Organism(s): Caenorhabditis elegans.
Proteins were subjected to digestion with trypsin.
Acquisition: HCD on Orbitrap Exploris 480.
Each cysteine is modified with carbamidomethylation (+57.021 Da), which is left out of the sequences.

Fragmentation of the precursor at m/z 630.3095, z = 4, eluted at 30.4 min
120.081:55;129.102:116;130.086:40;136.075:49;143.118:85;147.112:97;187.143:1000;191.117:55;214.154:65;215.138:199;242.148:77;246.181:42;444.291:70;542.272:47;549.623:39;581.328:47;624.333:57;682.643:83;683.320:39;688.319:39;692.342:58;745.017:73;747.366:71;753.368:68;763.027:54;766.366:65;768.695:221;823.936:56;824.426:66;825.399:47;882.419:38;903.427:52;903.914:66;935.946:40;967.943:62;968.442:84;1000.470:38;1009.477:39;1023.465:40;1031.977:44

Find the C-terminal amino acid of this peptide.
Lysine, symbol K.

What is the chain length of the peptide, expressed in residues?
Peptide length = 23 residues.

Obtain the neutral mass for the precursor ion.
The m/z less the proton mass (1.00728), all multiplied by 4, is 2517.209 Da.

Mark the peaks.
147.112 [y1] | 246.181 [y2] | 581.328 [y5] | 753.368 [y7] | 542.272 [y10++] | 692.342 [y13++] | 903.427 [y16++] | 967.943 [y17++] | 1031.977 [y18++] | 688.319 [y18+++] | 745.017 [y20+++] | 768.695 [y21+++] | 215.138 [b2] | 129.102 [y1-H2O] | 130.086 [y1-NH3] | 935.946 [y17-CH4SO++] | 1023.465 [y18-NH3++] | 187.143 [a2] | 214.154 [internal LQ-CO] | 242.148 [internal LQ] | 120.081 [imm. F] | 136.075 [imm. Y] | 968.442 [y17++ 13C]

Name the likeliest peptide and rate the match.
TIAGLQEM(ox)QFGKDSDKGDYATVK (0.99)

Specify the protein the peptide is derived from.
Probable replication factor A 73 kDa subunit (rpa-1, Q19537), residues 480 to 502.

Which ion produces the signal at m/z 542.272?
m/z 542.272 is due to y10++, that is, the last 10 residues (SDKGDYATVK), charge 2+.